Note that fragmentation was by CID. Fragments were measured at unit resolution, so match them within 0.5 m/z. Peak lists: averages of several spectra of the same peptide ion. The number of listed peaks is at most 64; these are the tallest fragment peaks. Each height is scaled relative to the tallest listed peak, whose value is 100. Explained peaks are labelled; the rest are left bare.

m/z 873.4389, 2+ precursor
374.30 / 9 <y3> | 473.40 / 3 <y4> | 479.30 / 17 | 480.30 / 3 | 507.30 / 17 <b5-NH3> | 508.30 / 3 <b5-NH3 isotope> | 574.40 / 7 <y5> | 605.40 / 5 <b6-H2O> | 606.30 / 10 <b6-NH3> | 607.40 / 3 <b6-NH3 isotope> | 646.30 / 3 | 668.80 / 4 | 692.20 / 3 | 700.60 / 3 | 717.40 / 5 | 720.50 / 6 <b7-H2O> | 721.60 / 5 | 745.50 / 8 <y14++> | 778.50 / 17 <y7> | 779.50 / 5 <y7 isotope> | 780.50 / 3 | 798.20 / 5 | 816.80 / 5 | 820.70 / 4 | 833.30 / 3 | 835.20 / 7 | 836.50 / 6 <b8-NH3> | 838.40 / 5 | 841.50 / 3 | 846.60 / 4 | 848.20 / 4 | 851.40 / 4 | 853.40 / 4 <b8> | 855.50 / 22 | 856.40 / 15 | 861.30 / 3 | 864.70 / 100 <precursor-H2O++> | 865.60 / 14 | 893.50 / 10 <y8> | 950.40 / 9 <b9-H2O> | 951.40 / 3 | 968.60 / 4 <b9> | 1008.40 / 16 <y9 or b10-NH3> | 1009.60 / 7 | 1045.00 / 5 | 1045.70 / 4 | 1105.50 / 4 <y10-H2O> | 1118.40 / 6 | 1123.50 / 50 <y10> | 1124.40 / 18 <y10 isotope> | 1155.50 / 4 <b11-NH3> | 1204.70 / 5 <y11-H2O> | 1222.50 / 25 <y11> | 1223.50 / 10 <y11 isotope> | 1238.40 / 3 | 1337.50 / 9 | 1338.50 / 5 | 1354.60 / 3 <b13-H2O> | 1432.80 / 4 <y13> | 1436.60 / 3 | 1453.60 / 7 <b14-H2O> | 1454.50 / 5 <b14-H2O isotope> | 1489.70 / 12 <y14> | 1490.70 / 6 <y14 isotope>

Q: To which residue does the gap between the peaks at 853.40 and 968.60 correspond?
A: Subtraction gives 115.20, which matches the residue mass of aspartate (D) (115.03).

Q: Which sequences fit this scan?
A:
1. QQGPIVDDDGFTVVQK, 99%

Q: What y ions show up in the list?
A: y3, y4, y5, y7, y8, y10, y11, y13 and y14.